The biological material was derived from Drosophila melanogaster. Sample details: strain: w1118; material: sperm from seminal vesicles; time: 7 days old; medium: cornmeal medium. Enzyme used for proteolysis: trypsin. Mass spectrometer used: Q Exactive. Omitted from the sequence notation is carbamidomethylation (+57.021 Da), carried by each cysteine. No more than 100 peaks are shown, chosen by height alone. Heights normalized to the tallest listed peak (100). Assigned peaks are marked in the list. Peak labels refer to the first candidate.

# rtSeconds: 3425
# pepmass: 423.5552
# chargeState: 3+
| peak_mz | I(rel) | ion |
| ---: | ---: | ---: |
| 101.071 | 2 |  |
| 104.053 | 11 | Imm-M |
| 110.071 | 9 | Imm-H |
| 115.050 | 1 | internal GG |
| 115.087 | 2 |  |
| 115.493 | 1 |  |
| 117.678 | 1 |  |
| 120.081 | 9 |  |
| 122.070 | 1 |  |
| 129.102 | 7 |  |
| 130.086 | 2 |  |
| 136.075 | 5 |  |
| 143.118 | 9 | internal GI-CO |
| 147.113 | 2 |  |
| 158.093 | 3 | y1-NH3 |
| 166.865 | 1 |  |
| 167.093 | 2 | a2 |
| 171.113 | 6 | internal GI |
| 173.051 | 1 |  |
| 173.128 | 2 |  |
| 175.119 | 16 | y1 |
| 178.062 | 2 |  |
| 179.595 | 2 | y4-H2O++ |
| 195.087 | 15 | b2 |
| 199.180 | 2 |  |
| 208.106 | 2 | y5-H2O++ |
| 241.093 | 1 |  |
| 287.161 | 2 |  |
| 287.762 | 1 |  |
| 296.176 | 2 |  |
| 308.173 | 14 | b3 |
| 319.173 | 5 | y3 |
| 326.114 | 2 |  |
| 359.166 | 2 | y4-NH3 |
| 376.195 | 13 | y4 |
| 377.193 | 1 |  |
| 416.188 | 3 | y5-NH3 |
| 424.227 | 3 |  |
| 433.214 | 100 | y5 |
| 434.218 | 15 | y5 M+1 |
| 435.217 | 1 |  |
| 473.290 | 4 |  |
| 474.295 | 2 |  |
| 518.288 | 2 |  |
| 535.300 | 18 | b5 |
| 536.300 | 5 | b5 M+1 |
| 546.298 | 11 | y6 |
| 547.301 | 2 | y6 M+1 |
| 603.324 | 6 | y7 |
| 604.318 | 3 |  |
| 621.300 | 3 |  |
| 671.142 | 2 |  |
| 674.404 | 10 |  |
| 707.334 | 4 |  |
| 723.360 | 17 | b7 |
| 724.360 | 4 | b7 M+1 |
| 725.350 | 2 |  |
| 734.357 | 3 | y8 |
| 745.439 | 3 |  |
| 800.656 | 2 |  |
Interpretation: GHILNMGIGGSGR
Est. probability: 0.99
Modified residues: none
Calculated mass: 1267.6455 Da
Matched intensity: 76%
Backbone bonds with an ion: 9 of 12
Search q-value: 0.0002
Precursor neutral mass: 1267.644 Da